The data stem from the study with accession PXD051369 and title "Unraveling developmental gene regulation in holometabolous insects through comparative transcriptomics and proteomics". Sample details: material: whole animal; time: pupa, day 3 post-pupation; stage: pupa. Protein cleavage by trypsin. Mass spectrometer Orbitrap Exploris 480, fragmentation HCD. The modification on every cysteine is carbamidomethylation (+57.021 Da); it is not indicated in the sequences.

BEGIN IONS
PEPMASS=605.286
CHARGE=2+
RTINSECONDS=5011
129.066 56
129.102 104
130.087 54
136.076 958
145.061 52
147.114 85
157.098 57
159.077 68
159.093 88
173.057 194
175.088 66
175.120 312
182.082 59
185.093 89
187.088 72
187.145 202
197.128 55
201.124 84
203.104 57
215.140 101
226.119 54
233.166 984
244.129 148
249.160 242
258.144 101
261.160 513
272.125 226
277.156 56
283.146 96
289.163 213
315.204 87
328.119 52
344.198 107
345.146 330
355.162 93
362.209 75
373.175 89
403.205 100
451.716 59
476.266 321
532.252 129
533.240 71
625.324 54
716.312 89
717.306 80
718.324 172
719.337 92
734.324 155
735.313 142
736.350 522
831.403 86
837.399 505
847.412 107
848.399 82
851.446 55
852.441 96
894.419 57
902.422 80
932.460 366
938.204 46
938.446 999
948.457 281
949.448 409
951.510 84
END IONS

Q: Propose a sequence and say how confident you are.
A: DGVTTMEGMLR 0.99

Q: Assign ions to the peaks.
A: 145.061 -> a2 | 173.057 -> b2 | 175.120 -> y1 | 244.129 -> a3 | 258.144 -> internal GVT | 272.125 -> b3 | 355.162 -> b4-18 | 373.175 -> b4 | 476.266 -> y4 | 736.350 -> y6 | 837.399 -> y7 | 938.446 -> y8

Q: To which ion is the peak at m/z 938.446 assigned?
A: The ion at m/z 938.446 is y8, corresponding to the last 8 residues (TTMEGMLR), charge 1+.

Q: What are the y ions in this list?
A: y1, y4, y6, y7 and y8.

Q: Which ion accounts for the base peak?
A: Peak at m/z 938.446, assigned y8: the last 8 residues (TTMEGMLR), charge 1+.

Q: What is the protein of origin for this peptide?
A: long-chain-fatty-acid--CoA ligase (A0A8R2DK44), residues 89 to 99; the same sequence is also encoded elsewhere (other genes: 3).